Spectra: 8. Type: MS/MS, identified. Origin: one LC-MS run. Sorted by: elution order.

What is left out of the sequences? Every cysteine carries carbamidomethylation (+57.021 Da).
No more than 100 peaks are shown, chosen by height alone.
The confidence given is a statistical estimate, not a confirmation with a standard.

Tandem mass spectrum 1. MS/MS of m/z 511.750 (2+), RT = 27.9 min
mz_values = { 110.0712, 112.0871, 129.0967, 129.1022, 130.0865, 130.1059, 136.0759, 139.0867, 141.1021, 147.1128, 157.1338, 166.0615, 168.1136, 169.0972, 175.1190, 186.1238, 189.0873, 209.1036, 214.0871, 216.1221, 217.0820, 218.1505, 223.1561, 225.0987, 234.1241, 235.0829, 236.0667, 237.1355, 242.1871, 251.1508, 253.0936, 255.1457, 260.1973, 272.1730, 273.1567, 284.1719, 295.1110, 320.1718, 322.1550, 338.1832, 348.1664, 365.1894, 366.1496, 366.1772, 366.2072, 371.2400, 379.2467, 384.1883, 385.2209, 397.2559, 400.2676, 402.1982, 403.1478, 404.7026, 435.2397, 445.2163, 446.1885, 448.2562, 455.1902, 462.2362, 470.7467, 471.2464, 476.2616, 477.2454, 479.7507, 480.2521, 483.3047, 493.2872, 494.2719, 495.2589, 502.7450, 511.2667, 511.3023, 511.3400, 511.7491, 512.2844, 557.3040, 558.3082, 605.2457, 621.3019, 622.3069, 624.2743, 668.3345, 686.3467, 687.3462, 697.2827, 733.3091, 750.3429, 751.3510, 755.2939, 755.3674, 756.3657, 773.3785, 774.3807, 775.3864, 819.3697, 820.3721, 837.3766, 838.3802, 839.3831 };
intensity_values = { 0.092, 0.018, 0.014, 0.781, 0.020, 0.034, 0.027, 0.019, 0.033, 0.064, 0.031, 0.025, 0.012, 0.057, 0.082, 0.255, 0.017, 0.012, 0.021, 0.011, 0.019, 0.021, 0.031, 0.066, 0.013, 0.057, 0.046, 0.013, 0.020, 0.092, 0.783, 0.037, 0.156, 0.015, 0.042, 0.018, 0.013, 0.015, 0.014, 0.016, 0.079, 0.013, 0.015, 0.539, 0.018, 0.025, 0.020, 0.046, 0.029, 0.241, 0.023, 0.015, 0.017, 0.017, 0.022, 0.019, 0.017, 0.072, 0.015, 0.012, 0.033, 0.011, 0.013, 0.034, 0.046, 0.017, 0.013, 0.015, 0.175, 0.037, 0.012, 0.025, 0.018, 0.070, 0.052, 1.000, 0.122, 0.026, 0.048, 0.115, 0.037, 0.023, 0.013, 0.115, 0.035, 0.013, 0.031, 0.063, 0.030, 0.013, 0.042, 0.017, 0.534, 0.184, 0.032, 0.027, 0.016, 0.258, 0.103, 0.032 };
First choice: GKSEGEIM(+15.99)R
Assignment confidence: firm, 99%
Mods: oxidation on M8; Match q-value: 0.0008
Peak annotations: {"112.0871": "R-NH3 immonium", "168.1136": "b2-H2O", "169.0972": "b2-NH3", "175.1190": "y1", "186.1238": "b2", "255.1457": "b3-H2O", "273.1567": "b3", "322.1550": "y2", "371.2400": "y3-CH4SO", "384.1883": "b4-H2O", "402.1982": "b4", "435.2397": "y3", "479.7507": "prec-CH4SO^2+", "480.2521": "prec-CH4SO^2+ isotope", "502.7450": "prec-H2O^2+", "511.7491": "prec^2+", "557.3040": "y5-CH4SO", "558.3082": "y5-CH4SO isotope", "621.3019": "y5", "622.3069": "y5 isotope", "686.3467": "y6-CH4SO", "687.3462": "y6-CH4SO isotope", "750.3429": "y6", "751.3510": "y6 isotope", "773.3785": "y7-CH4SO", "774.3807": "y7-CH4SO isotope", "775.3864": "y7-CH4SO 2nd isotope", "819.3697": "y7-H2O", "820.3721": "y7-H2O isotope", "837.3766": "y7", "838.3802": "y7 isotope", "839.3831": "y7 2nd isotope"}

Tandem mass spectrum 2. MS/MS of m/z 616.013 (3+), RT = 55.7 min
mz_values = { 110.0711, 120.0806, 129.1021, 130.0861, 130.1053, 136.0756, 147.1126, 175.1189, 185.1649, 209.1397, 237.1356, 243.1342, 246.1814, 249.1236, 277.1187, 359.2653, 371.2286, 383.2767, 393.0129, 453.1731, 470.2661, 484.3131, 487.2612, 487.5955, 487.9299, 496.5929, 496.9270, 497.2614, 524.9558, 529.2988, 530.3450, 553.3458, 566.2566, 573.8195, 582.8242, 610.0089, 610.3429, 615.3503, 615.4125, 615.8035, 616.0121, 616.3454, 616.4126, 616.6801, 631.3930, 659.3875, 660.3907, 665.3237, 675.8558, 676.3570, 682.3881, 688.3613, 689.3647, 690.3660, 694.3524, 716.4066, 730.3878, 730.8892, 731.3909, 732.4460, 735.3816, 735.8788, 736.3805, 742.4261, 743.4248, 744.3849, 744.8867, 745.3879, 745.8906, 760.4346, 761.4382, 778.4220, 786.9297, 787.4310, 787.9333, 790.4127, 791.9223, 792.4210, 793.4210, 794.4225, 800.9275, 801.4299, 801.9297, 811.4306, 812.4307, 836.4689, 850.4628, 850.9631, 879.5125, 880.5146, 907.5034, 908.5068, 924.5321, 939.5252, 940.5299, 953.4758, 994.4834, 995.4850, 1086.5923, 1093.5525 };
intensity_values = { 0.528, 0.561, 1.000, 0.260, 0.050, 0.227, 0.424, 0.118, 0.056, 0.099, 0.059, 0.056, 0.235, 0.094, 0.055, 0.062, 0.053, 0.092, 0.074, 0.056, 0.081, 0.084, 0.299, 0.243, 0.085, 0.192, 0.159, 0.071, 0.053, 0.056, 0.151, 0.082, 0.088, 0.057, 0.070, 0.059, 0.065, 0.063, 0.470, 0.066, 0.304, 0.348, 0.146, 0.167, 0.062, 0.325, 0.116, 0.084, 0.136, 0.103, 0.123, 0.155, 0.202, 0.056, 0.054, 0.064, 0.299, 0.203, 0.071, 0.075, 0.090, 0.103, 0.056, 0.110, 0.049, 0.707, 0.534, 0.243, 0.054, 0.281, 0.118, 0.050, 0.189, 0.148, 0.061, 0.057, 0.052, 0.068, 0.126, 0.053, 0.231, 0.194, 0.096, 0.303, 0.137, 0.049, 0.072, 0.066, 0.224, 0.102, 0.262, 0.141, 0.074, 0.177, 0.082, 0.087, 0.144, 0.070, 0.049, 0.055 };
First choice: RLLFETFKEEGHLVK
Assignment confidence: firm, 99%
Mods: none; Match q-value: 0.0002
Peak annotations: {"110.0711": "H immonium", "120.0806": "F immonium", "129.1021": "y1-H2O", "130.0861": "y1-NH3", "130.1053": "y1-H2O isotope", "147.1126": "y1", "246.1814": "y2", "249.1236": "int. TF", "277.1187": "int. FE", "359.2653": "y3", "383.2767": "b3", "453.1731": "int. EEGH", "470.2661": "y8^2+", "530.3450": "b4", "553.3458": "y5", "573.8195": "b9-H2O^2+", "582.8242": "b9^2+", "610.0089": "prec-H2O^3+", "610.3429": "prec-H2O^3+ isotope", "616.0121": "prec^3+", "616.3454": "prec^3+ isotope", "616.6801": "prec^3+ 2nd isotope", "631.3930": "a5", "659.3875": "b5", "660.3907": "b5 isotope", "675.8558": "b11^2+", "676.3570": "b11^2+ isotope", "682.3881": "y6", "735.3816": "b12-H2O^2+", "735.8788": "b12-NH3^2+", "736.3805": "b12-NH3^2+ isotope", "742.4261": "b6-H2O", "743.4248": "b6-H2O isotope", "744.3849": "b12^2+", "744.8867": "b12^2+ isotope", "745.3879": "b12^2+ 2nd isotope", "745.8906": "b12^2+ 3rd isotope", "760.4346": "b6", "761.4382": "b6 isotope", "791.9223": "b13-H2O^2+", "792.4210": "b13-NH3^2+", "793.4210": "y7-H2O", "794.4225": "y7-H2O isotope", "800.9275": "b13^2+", "801.4299": "b13^2+ isotope", "801.9297": "b13^2+ 2nd isotope", "811.4306": "y7", "812.4307": "y7 isotope", "850.4628": "b14^2+", "850.9631": "b14^2+ isotope", "879.5125": "a7", "880.5146": "a7 isotope", "907.5034": "b7", "908.5068": "b7 isotope", "939.5252": "y8", "940.5299": "y8 isotope", "1086.5923": "y9"}

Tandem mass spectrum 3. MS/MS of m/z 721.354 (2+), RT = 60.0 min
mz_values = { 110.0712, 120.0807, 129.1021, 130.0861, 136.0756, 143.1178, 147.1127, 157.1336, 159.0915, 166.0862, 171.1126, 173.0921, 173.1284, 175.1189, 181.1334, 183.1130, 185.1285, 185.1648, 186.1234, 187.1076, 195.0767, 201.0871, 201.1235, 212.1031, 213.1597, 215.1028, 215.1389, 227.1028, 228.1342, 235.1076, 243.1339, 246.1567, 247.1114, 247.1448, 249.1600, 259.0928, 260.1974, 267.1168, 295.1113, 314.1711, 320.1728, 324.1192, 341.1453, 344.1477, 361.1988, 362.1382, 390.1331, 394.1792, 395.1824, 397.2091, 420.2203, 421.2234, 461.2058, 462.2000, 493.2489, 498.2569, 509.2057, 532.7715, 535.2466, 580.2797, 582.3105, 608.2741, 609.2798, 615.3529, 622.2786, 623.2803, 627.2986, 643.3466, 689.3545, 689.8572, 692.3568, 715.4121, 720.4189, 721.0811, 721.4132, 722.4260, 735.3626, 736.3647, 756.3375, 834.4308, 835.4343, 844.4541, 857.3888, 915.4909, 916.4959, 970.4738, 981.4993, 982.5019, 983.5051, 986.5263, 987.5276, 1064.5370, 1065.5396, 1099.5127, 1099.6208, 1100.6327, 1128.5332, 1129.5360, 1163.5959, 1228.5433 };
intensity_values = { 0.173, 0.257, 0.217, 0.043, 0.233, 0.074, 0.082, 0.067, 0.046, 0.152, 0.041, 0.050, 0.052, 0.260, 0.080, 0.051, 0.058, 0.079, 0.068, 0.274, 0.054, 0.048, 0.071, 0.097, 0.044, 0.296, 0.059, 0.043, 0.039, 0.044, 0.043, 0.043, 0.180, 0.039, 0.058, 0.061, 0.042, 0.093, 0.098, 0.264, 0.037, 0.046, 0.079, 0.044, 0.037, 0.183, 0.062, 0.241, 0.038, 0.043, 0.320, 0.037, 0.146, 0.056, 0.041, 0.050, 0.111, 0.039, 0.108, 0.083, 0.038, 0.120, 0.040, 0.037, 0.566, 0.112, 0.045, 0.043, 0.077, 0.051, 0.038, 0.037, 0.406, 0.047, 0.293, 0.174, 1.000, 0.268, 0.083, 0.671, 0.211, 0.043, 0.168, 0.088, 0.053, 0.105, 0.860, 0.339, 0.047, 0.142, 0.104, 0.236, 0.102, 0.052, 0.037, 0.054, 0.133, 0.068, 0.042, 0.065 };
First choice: VDVM(+15.99)FVISDSSAR
Assignment confidence: firm, 99%
Mods: oxidation on M4; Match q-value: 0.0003
Peak annotations: {"120.0807": "F immonium", "173.1284": "int. IS-CO", "175.1189": "y1", "183.1130": "int. IS-H2O", "185.1648": "int. VI-CO", "187.1076": "a2", "201.1235": "int. IS", "213.1597": "int. VI", "215.1028": "b2", "246.1567": "y2", "247.1114": "int. VM(+15.99)", "247.1448": "int. FV", "267.1168": "int. M(+15.99)F-CO", "295.1113": "int. M(+15.99)F", "314.1711": "b3", "362.1382": "int. DVM(+15.99)", "394.1792": "int. VM(+15.99)F", "395.1824": "int. VM(+15.99)F isotope", "397.2091": "b4-CH4SO", "420.2203": "y4", "421.2234": "y4 isotope", "461.2058": "b4", "493.2489": "int. VM(+15.99)FV", "509.2057": "int. DVM(+15.99)F", "535.2466": "y5", "580.2797": "a5", "608.2741": "b5", "609.2798": "b5 isotope", "622.2786": "y6", "623.2803": "y6 isotope", "643.3466": "b6-CH4SO", "689.3545": "prec-CH4SO^2+", "689.8572": "prec-CH4SO^2+ isotope", "735.3626": "y7", "736.3647": "y7 isotope", "834.4308": "y8", "835.4343": "y8 isotope", "981.4993": "y9", "982.5019": "y9 isotope", "983.5051": "y9 2nd isotope", "1064.5370": "y10-CH4SO", "1065.5396": "y10-CH4SO isotope", "1128.5332": "y10", "1129.5360": "y10 isotope"}
Probable co-eluting peptide: NPEIAAEIEQGIR (2+, m/z 720.38): b2 212.1031, b3 341.1453, y6 715.4121, y7 844.4541, y8 915.4909, y9 986.5263

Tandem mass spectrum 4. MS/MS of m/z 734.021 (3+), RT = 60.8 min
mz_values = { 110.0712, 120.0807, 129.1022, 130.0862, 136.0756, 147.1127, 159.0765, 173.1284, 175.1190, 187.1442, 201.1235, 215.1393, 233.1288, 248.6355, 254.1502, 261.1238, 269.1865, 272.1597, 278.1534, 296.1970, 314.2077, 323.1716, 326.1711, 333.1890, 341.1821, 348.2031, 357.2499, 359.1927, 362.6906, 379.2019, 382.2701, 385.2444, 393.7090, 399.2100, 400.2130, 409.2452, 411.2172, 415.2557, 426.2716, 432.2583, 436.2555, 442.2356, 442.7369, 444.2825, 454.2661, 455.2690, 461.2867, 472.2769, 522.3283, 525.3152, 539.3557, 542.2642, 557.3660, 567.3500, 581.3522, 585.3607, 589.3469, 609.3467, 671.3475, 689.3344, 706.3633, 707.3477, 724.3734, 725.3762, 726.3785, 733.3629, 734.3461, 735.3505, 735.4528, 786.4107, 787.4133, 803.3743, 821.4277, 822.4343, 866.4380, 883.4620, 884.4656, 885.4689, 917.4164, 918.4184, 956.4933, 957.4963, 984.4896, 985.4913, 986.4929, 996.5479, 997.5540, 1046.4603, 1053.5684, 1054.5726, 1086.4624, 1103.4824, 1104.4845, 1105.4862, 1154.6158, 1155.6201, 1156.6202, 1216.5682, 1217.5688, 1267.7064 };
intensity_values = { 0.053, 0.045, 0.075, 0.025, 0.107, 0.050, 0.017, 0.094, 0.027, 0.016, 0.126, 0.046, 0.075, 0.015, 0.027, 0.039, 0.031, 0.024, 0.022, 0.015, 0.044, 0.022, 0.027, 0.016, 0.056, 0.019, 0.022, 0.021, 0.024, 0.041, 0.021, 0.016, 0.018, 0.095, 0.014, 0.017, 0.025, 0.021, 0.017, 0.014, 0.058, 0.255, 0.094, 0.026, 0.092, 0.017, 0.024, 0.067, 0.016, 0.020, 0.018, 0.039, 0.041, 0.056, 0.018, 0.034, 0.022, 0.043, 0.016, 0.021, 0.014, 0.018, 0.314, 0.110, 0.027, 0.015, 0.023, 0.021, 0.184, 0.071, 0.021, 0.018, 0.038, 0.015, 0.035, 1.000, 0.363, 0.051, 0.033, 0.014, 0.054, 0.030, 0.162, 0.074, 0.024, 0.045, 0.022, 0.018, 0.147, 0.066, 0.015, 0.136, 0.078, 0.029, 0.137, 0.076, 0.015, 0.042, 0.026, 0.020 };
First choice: RQNPLDPYIGENNFYTMK
Assignment confidence: firm, 99%
Mods: none; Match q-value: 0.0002
Peak annotations: {"120.0807": "F immonium", "129.1022": "y1-H2O", "130.0862": "y1-NH3", "136.0756": "Y immonium", "147.1127": "y1", "248.6355": "b4^2+", "261.1238": "y2-NH3", "278.1534": "y2", "326.1711": "int. PLD", "362.6906": "b6^2+", "379.2019": "y3", "399.2100": "b3", "400.2130": "b3 isotope", "411.2172": "b7^2+", "542.2642": "y4", "581.3522": "a5", "609.3467": "b5", "689.3344": "y5", "706.3633": "b6-H2O", "707.3477": "b6-NH3", "724.3734": "b6", "725.3762": "b6 isotope", "726.3785": "b6 2nd isotope", "803.3743": "y6", "821.4277": "b7", "822.4343": "b7 isotope", "917.4164": "y7", "918.4184": "y7 isotope", "956.4933": "a8", "957.4963": "a8 isotope", "984.4896": "b8", "985.4913": "b8 isotope", "986.4929": "b8 2nd isotope", "1046.4603": "y8", "1086.4624": "y9-NH3", "1103.4824": "y9", "1104.4845": "y9 isotope", "1105.4862": "y9 2nd isotope", "1216.5682": "y10", "1217.5688": "y10 isotope"}

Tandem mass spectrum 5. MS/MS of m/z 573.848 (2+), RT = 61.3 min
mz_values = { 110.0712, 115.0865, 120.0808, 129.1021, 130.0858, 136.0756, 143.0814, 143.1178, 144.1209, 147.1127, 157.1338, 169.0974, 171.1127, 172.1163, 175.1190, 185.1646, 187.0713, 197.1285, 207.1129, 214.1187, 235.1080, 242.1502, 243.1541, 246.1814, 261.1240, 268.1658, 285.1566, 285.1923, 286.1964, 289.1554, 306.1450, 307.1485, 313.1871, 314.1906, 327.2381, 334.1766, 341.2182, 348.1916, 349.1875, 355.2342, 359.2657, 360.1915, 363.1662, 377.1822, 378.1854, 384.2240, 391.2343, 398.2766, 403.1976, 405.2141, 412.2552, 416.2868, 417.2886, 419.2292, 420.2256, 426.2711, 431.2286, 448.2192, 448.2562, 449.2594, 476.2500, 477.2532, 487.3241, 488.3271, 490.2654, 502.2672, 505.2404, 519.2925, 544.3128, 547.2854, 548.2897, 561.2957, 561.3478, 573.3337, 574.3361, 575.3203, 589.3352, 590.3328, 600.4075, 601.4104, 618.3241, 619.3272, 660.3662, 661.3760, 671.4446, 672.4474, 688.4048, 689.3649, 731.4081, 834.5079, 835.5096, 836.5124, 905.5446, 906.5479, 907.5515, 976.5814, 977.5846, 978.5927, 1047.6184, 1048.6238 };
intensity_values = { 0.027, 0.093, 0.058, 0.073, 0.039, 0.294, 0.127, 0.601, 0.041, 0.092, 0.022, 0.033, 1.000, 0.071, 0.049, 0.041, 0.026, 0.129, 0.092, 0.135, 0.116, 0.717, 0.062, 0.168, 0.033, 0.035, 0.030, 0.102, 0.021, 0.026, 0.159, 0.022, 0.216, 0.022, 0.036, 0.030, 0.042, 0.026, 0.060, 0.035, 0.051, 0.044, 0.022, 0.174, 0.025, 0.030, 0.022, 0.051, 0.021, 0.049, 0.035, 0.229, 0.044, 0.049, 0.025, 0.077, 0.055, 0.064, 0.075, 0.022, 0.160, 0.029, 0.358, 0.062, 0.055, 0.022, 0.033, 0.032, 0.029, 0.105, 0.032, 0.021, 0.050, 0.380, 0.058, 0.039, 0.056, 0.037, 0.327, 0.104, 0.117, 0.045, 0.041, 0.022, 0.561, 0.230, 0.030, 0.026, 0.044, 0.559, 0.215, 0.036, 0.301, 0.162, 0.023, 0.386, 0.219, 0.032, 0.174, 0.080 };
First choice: VAAAYAIAGIVK
Assignment confidence: firm, 99%
Mods: none; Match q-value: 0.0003
Peak annotations: {"115.0865": "int. AA-CO", "129.1021": "y1-H2O", "130.0858": "y1-NH3", "136.0756": "Y immonium", "143.0814": "int. AA", "143.1178": "a2", "144.1209": "a2 isotope", "147.1127": "y1", "171.1127": "b2", "172.1163": "b2 isotope", "207.1129": "int. AY-CO", "214.1187": "int. AAA", "235.1080": "int. AY", "242.1502": "b3", "243.1541": "b3 isotope", "246.1814": "y2", "285.1923": "a4", "286.1964": "a4 isotope", "306.1450": "int. AAY", "307.1485": "int. AAY isotope", "313.1871": "b4", "314.1906": "b4 isotope", "341.2182": "int. AGIV", "348.1916": "int. YAI", "355.2342": "int. IAGI", "359.2657": "y3", "377.1822": "int. AAAY", "378.1854": "int. AAAY isotope", "398.2766": "y4-H2O", "416.2868": "y4", "417.2886": "y4 isotope", "419.2292": "int. AYAI", "448.2562": "a5", "449.2594": "a5 isotope", "476.2500": "b5", "477.2532": "b5 isotope", "487.3241": "y5", "488.3271": "y5 isotope", "519.2925": "a6", "547.2854": "b6", "548.2897": "b6 isotope", "600.4075": "y6", "601.4104": "y6 isotope", "660.3662": "b7", "671.4446": "y7", "672.4474": "y7 isotope", "731.4081": "b8", "834.5079": "y8", "835.5096": "y8 isotope", "836.5124": "y8 2nd isotope", "905.5446": "y9", "906.5479": "y9 isotope", "907.5515": "y9 2nd isotope", "976.5814": "y10", "977.5846": "y10 isotope", "978.5927": "y10 2nd isotope", "1047.6184": "y11", "1048.6238": "y11 isotope"}

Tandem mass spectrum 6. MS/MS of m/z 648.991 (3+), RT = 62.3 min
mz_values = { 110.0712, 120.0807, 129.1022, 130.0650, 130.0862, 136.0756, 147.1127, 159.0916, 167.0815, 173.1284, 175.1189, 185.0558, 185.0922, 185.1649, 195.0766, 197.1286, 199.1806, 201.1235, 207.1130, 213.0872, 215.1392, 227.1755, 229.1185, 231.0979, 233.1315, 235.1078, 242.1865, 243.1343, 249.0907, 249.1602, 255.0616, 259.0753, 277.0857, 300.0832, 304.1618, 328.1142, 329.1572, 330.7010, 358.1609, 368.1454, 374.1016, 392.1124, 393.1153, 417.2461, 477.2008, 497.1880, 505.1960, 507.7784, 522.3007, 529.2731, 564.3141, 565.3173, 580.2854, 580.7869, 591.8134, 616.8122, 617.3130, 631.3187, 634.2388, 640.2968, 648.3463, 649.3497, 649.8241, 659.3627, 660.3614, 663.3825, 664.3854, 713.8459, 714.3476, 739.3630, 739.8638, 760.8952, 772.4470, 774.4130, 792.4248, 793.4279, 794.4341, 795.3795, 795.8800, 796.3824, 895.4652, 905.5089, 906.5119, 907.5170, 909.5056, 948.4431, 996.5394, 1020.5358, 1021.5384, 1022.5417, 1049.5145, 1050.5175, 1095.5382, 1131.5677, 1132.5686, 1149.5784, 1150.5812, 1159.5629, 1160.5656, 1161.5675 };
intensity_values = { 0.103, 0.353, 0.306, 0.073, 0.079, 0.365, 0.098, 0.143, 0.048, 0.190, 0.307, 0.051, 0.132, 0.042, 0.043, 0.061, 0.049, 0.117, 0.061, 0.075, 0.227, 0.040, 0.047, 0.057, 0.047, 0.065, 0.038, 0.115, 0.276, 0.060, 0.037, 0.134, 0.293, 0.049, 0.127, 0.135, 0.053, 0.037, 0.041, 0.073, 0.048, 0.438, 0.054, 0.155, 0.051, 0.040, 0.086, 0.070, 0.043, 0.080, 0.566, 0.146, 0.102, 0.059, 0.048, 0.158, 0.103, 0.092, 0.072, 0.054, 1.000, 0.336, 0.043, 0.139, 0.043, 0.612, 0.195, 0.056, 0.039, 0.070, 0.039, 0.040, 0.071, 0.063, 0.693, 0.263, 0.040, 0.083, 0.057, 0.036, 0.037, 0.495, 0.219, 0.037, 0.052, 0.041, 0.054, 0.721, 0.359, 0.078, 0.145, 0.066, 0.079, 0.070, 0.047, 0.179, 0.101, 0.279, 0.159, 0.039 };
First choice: EILYEDWSHIHALYR
Assignment confidence: firm, 99%
Mods: none; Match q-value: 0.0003
Peak annotations: {"110.0712": "H immonium", "136.0756": "Y immonium", "159.0916": "W immonium", "175.1189": "y1", "215.1392": "a2", "243.1343": "b2", "522.3007": "y4", "591.8134": "y9^2+", "659.3627": "y5", "660.3614": "y5 isotope", "713.8459": "y11^2+", "714.3476": "y11^2+ isotope", "772.4470": "y6", "795.3795": "y12^2+", "795.8800": "y12^2+ isotope", "796.3824": "y12^2+ 2nd isotope", "909.5056": "y7", "996.5394": "y8"}
Probable co-eluting peptide: M(+15.99)EDLEVFIER (2+, m/z 648.81): b2 277.0857, y2 304.1618, b3 392.1124, y3 417.2461, b4 505.1960, y4 564.3141, b5 634.2388, y5 663.3825, y6 792.4248, y7 905.5089, y8 1020.5358, y9 1149.5784

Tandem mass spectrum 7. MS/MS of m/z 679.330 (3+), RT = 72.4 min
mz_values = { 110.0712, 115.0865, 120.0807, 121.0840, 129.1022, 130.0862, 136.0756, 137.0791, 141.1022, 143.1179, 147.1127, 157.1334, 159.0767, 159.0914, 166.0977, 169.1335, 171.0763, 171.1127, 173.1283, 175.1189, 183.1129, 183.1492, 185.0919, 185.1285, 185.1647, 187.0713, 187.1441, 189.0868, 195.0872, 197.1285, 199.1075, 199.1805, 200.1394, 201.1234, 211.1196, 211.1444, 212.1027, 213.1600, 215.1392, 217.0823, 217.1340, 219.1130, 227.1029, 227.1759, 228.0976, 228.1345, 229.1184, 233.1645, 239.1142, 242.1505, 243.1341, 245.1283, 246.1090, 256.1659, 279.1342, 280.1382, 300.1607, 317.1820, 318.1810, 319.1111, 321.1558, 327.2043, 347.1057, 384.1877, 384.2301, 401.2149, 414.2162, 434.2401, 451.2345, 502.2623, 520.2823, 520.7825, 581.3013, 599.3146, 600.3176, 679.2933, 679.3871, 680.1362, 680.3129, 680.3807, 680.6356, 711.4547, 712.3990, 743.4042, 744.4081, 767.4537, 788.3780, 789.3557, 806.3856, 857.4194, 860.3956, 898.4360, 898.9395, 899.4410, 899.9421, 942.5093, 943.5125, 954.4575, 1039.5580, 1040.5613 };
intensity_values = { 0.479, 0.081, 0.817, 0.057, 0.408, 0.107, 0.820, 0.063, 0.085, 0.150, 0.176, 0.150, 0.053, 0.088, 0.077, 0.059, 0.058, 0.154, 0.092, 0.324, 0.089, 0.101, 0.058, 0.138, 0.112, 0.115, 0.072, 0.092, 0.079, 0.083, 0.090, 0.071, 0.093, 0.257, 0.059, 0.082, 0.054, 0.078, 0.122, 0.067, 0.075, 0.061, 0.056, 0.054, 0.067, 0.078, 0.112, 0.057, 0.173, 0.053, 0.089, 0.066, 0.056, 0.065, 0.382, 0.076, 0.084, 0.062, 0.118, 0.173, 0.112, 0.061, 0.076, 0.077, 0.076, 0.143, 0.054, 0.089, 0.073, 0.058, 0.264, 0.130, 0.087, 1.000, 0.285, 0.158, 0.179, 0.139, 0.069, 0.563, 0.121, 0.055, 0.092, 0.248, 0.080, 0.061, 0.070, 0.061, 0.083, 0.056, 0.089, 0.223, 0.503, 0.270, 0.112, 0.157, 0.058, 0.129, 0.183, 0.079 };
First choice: IWNLM(+15.99)DAVDSYIPTPER
Assignment confidence: firm, 99%
Mods: oxidation on M5; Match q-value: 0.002
Peak annotations: {"136.0756": "Y immonium", "137.0791": "Y immonium isotope", "159.0914": "W immonium", "175.1189": "y1", "300.1607": "y5^2+", "384.1877": "y3-NH3", "401.2149": "y3", "414.2162": "b3", "502.2623": "y4", "581.3013": "y5-H2O", "599.3146": "y5", "600.3176": "y5 isotope", "712.3990": "y6", "789.3557": "b6", "860.3956": "b7"}

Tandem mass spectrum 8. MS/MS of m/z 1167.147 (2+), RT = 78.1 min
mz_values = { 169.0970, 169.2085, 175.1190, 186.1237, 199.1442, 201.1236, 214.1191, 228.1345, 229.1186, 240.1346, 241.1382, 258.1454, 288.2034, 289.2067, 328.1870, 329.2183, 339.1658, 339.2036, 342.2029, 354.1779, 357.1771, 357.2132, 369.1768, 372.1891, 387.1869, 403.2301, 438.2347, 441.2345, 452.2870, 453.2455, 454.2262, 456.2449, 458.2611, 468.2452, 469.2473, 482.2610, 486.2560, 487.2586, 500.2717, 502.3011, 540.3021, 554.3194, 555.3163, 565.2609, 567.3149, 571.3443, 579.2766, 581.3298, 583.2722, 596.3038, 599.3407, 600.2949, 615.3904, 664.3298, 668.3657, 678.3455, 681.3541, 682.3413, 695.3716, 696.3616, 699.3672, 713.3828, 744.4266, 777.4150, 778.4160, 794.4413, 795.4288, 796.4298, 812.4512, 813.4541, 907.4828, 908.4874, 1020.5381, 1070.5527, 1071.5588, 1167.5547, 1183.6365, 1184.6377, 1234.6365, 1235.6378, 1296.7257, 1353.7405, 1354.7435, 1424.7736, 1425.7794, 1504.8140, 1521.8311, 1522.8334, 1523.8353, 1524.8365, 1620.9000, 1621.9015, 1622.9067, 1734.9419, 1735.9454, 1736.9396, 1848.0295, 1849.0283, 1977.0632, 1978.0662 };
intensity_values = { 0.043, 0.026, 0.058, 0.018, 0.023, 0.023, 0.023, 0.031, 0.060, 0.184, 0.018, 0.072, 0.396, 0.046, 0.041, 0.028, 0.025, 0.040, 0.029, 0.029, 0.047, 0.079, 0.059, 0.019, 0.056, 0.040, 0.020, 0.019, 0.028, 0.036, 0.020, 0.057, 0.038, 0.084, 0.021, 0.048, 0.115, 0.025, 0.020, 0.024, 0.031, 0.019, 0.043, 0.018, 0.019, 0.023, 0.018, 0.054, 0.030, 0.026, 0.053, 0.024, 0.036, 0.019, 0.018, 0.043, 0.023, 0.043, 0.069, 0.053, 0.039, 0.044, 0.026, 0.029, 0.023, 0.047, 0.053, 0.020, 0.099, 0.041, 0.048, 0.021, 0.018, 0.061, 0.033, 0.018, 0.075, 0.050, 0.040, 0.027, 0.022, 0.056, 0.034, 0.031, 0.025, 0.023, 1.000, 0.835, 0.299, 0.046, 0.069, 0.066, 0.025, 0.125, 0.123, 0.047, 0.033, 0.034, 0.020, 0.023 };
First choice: GTVVEINVPAGILYYEIVDIR
Assignment confidence: firm, 99%
Mods: none; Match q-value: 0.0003
Peak annotations: {"169.0970": "int. PA", "175.1190": "y1", "186.1237": "int. NV-CO", "199.1442": "int. VV", "201.1236": "int. TV", "214.1191": "int. NV", "228.1345": "int. IN", "229.1186": "int. VE", "240.1346": "b3-H2O", "241.1382": "b3-H2O isotope", "258.1454": "b3", "288.2034": "y2", "289.2067": "y2 isotope", "328.1870": "int. VVE", "329.2183": "a4", "339.1658": "int. EIN-H2O", "339.2036": "b4-H2O", "342.2029": "int. VEI", "357.1771": "int. EIN", "357.2132": "b4", "403.2301": "y3", "452.2870": "int. PAGIL", "456.2449": "int. VEIN", "458.2611": "a5", "468.2452": "b5-H2O", "469.2473": "b5-H2O isotope", "486.2560": "b5", "487.2586": "b5 isotope", "502.3011": "y4", "571.3443": "a6", "581.3298": "b6-H2O", "599.3407": "b6", "668.3657": "y11-H2O^2+", "695.3716": "b7-H2O", "696.3616": "b7-NH3", "713.3828": "b7", "744.4266": "y6", "794.4413": "b8-H2O", "795.4288": "b8-NH3", "796.4298": "b8-NH3 isotope", "812.4512": "b8", "813.4541": "b8 isotope", "907.4828": "y7", "908.4874": "y7 isotope", "1020.5381": "b11-NH3", "1070.5527": "y8", "1071.5588": "y8 isotope", "1183.6365": "y9", "1184.6377": "y9 isotope", "1296.7257": "y10", "1353.7405": "y11", "1354.7435": "y11 isotope", "1424.7736": "y12", "1425.7794": "y12 isotope", "1504.8140": "y13-NH3", "1521.8311": "y13", "1522.8334": "y13 isotope", "1523.8353": "y13 2nd isotope", "1524.8365": "y13 3rd isotope", "1620.9000": "y14", "1621.9015": "y14 isotope", "1622.9067": "y14 2nd isotope", "1734.9419": "y15", "1735.9454": "y15 isotope", "1736.9396": "y15 2nd isotope", "1848.0295": "y16", "1849.0283": "y16 isotope", "1977.0632": "y17", "1978.0662": "y17 isotope"}

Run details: The peptides result from digestion with trypsin. MS instrument: Orbitrap Exploris 480 | fragmentation: HCD.